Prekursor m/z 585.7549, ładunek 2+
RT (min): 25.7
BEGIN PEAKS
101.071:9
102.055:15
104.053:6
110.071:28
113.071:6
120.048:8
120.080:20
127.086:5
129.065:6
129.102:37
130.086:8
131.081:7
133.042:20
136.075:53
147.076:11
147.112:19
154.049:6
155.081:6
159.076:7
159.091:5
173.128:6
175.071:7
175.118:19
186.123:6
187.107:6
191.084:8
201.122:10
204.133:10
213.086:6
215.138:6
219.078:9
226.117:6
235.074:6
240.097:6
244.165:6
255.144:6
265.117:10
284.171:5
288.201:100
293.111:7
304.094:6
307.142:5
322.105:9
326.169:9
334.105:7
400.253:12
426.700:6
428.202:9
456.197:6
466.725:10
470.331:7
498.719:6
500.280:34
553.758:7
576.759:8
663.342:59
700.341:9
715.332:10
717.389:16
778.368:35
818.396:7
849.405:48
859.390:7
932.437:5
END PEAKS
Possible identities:
#1 SSM(+15.99)ADYPDLR, 0.99
Mods: oxidation on M3
Molecular formula: C48H75N13O19S
Monoisotopic mass: 1169.5023 Da
Precursor error: -6.0 ppm
Bonds covered: 7 of 9
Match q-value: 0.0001
Protein match: Creatine kinase B-type-like (LOC116301274, A0A6P8IH34)
Residues: 48-57
Measured neutral mass: 1169.495 Da
Termini: one end was not made by the enzyme
Residues the ladder does not order: P7-D8
Assignments: 104.053 is immonium M, 136.075 is immonium Y, 147.076 is a2, 175.071 is b2, 175.118 is y1, 191.084 is M(+15.99)A-CO internal, 213.086 is PD internal, 219.078 is M(+15.99)A internal, 235.074 is SM(+15.99) internal, 288.201 is y2, 304.094 is b3-H2O, 322.105 is b3, 326.169 is PDL internal, 334.105 is M(+15.99)AD internal, 466.725 is y8-CH4SO(2+), 498.719 is y8(2+), 500.280 is y4, 553.758 is p-CH4SO(2+), 663.342 is y5, 778.368 is y6, 849.405 is y7, 932.437 is y8-CH4SO

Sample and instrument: The sample was obtained from Actinia fragacea. Sample conditions: extract: SDT buffer protein extract, trypsin digest. Digestion was done with trypsin. Spectra were recorded on Q Exactive HF using HCD fragmentation.